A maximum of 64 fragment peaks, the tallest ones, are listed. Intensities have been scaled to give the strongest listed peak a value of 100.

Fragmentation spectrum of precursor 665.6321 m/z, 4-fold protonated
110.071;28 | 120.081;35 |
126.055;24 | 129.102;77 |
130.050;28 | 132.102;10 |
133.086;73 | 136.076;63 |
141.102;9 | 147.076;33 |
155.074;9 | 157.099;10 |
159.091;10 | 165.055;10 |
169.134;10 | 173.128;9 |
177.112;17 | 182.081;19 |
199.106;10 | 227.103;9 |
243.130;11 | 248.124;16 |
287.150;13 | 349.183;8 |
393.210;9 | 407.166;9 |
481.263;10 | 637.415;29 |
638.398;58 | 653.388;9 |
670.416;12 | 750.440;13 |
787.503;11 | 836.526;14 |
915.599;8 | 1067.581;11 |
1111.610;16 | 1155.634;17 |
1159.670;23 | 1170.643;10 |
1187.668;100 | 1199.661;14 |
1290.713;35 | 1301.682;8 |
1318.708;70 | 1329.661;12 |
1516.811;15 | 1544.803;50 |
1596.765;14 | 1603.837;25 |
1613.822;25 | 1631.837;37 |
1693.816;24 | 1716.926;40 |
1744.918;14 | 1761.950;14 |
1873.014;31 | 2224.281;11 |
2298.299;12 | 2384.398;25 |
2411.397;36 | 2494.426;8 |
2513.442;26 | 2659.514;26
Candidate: FRLPRPPPPEMPESLKKKLGLTQ
Est. probability: 90%
Modifications: none; Precursor mass error: -1.9 ppm; Share of listed intensity explained: 50%; Bond coverage: 9 of 22; Source protein: Solute carrier family 25 member 3 (SLC25A3, Q00325); Protein positions: 340-362; Precursor neutral mass: 2658.499 Da
Fragment assignments:
1187.668 b10
1318.708 b11
1544.803 b13
1716.926 a15
1631.837 b14
1290.713 a11
120.081 imm(F)
147.076 y1
1873.014 b16
130.050 y1-NH3
2513.442 b22
2659.514 p
1613.822 b14-H2O
1603.837 a14
1159.670 a10
248.124 y2
1516.811 a13
1744.918 b15
287.150 b2-NH3
750.440 b6-NH3
670.416 b5
787.503 y7
2224.281 b19-H2O
1170.643 b10-NH3
653.388 b5-NH3
915.599 y8
2494.426 y22-H2O
1301.682 b11-NH3

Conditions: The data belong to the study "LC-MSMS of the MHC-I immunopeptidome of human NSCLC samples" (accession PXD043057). The sample was sourced from Homo sapiens. Recorded for this sample: material: lung tumor tissue; clinical group: non-small cell lung carcinoma; extract: MHC class I immunoprecipitation (W6/32), eluted peptides. Digestion enzyme: none used. Tandem mass spectra were obtained on orbitrap.